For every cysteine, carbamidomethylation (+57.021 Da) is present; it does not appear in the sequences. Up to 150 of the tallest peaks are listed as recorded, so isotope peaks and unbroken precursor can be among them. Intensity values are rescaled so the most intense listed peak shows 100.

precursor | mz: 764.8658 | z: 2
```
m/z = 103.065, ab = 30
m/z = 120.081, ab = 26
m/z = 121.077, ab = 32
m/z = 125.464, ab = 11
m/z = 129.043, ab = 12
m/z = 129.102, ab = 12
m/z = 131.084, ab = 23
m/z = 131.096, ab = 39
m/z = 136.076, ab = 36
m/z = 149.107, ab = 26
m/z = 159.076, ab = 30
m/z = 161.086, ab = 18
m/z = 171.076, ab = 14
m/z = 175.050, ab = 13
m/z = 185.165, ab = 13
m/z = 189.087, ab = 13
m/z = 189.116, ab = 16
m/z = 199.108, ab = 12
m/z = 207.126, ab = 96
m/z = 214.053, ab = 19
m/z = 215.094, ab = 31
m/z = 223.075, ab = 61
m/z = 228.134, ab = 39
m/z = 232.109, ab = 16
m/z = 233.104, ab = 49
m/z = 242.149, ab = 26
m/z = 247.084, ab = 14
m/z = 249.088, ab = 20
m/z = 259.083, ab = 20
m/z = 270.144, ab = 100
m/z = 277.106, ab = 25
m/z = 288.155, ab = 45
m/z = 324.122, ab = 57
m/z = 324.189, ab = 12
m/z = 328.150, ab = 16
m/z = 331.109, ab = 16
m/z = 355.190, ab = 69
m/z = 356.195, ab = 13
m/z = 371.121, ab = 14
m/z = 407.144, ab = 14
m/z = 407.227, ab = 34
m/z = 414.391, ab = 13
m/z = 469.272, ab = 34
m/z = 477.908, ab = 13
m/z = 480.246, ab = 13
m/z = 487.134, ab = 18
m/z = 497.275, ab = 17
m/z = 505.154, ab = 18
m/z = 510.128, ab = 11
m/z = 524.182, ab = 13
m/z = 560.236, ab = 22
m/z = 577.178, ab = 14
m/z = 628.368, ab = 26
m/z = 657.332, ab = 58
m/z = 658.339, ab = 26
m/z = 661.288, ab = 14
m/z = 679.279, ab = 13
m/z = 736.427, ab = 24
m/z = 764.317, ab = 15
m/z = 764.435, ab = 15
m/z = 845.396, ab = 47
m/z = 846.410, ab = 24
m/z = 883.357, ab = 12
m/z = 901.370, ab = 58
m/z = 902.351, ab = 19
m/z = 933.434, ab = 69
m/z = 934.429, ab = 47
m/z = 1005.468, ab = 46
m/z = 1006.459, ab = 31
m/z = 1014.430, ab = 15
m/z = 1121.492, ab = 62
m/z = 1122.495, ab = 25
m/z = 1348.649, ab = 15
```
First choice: STVINLPTESYTM[+15.9949]G - 0.90
PTMs: oxidation on M13
Chemical formula: C65H105N15O25S
Monoisotopic mass: 1527.7127 Da
Error: +2.9 ppm
Order taken from the database: S1-T2, I4-N5, P7-Y11, M13-G14
Annotation:
223.075 → y2
324.122 → y3
901.370 → y8
1014.430 → y9
189.087 → b2
288.155 → b3
628.368 → b6
159.076 → y2-CH4SO
883.357 → y8-H2O
171.076 → b2-H2O
270.144 → b3-H2O
497.275 → b5-H2O
328.150 → PTE internal
136.076 → Imm-Y

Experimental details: Sample: Physcomitrium patens. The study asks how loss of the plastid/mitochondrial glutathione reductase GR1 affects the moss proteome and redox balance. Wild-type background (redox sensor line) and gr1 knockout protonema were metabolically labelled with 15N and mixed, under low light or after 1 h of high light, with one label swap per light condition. Sample conditions: material: protonema; treatment: high light; time: 1 h; mixed genotypes: wild type background (plastid roGFP2 sensor line) and gr1 knockout. Digestion: trypsin. For these measurements the instrument was Q Exactive and fragmentation was done by HCD.